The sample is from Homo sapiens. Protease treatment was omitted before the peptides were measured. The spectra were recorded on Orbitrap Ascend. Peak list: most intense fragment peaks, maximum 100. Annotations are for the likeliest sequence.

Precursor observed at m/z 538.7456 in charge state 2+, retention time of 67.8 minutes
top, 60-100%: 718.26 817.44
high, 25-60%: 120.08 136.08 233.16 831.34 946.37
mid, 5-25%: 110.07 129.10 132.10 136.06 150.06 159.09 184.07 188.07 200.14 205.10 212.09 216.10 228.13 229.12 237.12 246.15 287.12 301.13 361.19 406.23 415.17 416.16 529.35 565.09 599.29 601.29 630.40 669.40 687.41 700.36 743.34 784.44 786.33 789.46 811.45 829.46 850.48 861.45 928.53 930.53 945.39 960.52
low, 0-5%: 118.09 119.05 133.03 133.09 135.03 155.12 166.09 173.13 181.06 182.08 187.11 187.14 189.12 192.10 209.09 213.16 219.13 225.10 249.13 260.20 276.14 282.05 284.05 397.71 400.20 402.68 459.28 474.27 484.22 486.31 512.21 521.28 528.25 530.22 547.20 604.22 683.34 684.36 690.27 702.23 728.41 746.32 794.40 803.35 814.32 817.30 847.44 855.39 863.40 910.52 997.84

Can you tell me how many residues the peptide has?
9 residues long.

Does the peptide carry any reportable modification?
None to report.

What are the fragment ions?
132.10 is y1 +L, 246.15 is y2 +N, 301.13 is b2 +YH, 416.16 is b3 +D, 547.20 is b4 +M, 604.22 is b5 +G, 718.26 is b6 +N, 831.34 is b7 +I, 945.39 is b8 +N, 228.13 is y2-18, 229.12 is y2-17, 814.32 is b7-17, 690.27 is a6, 803.35 is a7, 110.07 is H immonium, 136.08 is Y immonium

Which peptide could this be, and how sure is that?
YHDMGNINL, secure